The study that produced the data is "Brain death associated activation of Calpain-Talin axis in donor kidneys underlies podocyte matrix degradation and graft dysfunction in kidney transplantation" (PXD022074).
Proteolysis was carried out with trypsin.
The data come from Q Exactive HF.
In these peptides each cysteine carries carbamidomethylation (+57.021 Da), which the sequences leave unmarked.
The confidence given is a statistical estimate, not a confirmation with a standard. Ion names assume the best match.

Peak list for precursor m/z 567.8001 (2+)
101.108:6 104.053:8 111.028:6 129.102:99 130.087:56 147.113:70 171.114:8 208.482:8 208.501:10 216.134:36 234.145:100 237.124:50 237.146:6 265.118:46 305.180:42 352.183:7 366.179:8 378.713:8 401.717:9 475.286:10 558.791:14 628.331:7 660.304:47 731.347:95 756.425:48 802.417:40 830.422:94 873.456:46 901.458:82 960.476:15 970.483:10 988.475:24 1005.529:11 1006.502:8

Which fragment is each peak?
101.108  K immonium
104.053  M immonium
129.102  y1-H2O
130.087  y1-NH3
147.113  y1
171.114  int AV
216.134  y2-H2O
234.145  y2
305.180  y3
366.179  b7²⁺
475.286  y5
558.791  parent-H2O²⁺
660.304  b6
731.347  b7
802.417  a8
830.422  b8
873.456  a9
901.458  b9
970.483  b10-H2O
988.475  b10

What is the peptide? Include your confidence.
MASRVDAVASK
Chance of being right: 99%
Alternatives: none

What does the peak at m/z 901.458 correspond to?
m/z: 901.458 | Ion: b9 | Description: the first 9 residues (MASRVDAVA), charge 1+